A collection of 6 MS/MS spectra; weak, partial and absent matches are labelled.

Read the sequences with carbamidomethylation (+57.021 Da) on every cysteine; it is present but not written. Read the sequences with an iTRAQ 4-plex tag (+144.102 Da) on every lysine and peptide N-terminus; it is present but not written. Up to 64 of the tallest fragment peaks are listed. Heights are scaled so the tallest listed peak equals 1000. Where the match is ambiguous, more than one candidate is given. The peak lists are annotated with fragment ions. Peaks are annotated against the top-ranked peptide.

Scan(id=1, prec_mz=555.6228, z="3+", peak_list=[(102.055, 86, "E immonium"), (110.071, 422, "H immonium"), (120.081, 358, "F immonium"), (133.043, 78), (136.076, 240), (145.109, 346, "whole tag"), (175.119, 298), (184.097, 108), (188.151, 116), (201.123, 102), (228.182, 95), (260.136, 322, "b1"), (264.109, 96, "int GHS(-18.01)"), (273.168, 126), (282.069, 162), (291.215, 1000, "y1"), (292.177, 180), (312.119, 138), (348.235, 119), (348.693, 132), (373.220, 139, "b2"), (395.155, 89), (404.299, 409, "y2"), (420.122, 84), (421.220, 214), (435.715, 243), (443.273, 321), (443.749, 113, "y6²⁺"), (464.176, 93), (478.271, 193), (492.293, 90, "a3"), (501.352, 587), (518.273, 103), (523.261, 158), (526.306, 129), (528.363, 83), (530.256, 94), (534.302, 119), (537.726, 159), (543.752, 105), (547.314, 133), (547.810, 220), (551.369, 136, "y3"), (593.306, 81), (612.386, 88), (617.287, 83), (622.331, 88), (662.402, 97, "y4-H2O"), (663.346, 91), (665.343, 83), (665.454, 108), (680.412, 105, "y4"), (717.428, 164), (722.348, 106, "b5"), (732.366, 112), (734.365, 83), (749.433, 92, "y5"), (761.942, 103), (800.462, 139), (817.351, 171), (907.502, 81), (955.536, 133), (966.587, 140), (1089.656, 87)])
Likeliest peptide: DLFSDGHS(-18.01)EFLK
Reliability: leaning
Runners-up: DLFSDGHSE(-18.01)FLK - doubtful
The site of the modification is ambiguous.
Protein: Protein disulfide-isomerase A3 (Pdia3, P27773)

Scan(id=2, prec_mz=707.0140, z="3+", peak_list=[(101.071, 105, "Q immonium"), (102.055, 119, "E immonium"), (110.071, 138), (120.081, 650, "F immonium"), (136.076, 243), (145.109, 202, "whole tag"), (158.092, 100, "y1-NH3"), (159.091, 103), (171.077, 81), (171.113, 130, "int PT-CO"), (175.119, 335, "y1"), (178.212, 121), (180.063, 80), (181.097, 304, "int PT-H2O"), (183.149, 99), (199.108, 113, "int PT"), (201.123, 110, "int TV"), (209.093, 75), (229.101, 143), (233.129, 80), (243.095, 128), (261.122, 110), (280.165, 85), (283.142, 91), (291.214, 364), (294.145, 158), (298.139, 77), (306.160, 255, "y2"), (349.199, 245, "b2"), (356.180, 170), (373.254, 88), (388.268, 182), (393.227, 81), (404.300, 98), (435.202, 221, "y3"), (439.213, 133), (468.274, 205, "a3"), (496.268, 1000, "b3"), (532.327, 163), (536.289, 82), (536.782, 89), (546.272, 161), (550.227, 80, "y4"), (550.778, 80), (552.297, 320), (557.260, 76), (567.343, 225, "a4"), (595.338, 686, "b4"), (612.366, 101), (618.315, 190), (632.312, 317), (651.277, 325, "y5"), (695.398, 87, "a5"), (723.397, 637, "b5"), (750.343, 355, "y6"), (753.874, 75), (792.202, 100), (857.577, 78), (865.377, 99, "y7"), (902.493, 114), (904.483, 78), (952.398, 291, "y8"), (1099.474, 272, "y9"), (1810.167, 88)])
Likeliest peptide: GFFVQPTVFSN(+0.98)VTDEMR
Reliability: confident

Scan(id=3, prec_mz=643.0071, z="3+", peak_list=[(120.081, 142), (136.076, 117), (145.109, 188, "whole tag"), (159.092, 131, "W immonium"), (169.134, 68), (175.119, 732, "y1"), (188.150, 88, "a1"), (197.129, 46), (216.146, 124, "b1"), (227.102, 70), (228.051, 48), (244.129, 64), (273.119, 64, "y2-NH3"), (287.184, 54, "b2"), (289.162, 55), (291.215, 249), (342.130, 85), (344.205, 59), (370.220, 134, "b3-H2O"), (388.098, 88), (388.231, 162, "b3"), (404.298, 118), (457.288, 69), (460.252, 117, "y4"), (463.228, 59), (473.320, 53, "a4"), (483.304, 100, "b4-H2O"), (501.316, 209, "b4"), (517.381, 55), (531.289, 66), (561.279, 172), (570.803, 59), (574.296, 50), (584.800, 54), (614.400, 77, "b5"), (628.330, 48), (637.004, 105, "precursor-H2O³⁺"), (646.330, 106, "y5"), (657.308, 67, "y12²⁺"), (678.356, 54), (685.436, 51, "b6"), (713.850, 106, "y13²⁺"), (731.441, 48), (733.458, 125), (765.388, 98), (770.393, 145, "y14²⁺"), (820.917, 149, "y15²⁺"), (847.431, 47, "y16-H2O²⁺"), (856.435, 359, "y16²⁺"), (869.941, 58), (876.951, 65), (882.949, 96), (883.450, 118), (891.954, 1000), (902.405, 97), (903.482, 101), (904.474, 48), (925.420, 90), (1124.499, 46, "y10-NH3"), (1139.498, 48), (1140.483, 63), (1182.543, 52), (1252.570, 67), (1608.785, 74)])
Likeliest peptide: AATIIATSEGSLWGLDR with a sodium ion in place of a proton (+21.982 Da) (unlocalised)
Reliability: fairly confident
Protein: cAMP-dependent protein kinase type II-alpha regulatory subunit (Prkar2a, P12367)

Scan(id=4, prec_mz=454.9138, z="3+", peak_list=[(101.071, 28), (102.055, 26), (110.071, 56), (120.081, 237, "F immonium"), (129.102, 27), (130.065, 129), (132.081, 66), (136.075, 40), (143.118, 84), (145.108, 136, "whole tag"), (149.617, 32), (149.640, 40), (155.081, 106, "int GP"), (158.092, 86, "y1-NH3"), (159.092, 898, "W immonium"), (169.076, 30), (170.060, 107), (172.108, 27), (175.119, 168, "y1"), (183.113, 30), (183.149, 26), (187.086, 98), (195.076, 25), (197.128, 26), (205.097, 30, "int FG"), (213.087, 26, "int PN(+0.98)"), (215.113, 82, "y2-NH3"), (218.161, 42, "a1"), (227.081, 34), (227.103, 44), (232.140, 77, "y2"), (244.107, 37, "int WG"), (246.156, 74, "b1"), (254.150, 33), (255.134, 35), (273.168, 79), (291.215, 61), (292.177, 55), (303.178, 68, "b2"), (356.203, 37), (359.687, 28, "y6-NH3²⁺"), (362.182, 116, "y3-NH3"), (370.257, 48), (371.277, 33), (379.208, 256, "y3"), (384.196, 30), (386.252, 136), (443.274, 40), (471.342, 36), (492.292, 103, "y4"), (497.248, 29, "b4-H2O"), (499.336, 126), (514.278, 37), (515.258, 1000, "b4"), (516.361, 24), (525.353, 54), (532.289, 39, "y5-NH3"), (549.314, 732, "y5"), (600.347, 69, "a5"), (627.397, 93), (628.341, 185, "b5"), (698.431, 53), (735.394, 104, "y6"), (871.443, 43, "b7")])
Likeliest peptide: TGPN(+0.98)LWGLFGR
Reliability: confident
Protein: Cytochrome c, testis-specific (Cyct, P00015)

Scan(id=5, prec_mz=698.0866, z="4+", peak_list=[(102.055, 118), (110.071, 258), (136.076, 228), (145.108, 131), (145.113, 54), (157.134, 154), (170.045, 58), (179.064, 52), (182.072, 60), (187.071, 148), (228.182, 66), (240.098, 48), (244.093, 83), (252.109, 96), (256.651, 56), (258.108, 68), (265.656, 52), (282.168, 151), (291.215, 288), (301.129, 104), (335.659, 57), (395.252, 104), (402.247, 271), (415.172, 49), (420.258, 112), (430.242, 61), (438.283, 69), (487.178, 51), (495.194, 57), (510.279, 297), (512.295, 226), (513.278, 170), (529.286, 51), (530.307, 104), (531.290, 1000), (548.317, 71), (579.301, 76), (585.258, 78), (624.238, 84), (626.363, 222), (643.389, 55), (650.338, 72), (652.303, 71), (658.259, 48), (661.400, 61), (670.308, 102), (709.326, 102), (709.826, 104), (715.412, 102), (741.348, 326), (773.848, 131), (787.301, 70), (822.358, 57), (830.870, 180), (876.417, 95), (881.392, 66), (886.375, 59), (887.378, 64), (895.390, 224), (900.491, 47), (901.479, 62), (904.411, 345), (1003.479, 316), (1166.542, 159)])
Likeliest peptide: no reliable match

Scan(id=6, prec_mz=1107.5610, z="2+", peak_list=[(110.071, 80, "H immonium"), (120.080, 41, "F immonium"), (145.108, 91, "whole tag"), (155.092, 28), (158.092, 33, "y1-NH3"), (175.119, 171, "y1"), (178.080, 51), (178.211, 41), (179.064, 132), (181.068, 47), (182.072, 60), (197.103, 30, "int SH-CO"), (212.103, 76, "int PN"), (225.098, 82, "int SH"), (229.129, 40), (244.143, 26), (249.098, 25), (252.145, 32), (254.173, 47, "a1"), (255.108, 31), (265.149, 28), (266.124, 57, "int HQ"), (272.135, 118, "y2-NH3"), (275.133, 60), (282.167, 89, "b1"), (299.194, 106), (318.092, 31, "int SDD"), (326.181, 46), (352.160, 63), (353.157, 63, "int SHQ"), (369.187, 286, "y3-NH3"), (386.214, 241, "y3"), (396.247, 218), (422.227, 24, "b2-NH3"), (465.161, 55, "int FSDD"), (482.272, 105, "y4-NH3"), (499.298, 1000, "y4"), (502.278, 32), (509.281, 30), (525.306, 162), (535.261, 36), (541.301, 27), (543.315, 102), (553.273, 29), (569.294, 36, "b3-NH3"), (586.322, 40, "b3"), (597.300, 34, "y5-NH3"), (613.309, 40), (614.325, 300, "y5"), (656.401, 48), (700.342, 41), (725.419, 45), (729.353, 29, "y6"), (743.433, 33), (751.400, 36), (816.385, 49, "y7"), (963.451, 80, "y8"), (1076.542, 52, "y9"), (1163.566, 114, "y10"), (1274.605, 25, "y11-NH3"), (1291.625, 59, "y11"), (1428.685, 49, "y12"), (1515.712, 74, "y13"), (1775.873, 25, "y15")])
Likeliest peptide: HR(+0.98)FLSHQSIFSDDLPNR
Reliability: fairly confident
Protein: Flavin-containing monooxygenase (Gm4846, B2RWH8)

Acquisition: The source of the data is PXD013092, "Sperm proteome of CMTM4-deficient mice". Source species: Mus musculus. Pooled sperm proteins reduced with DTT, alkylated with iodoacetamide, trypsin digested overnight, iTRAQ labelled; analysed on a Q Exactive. Recorded for this sample: material: sperm; itraq mix: Cmtm4 knockout and wild type. For digestion, trypsin was used. Instrument for these spectra: Q Exactive.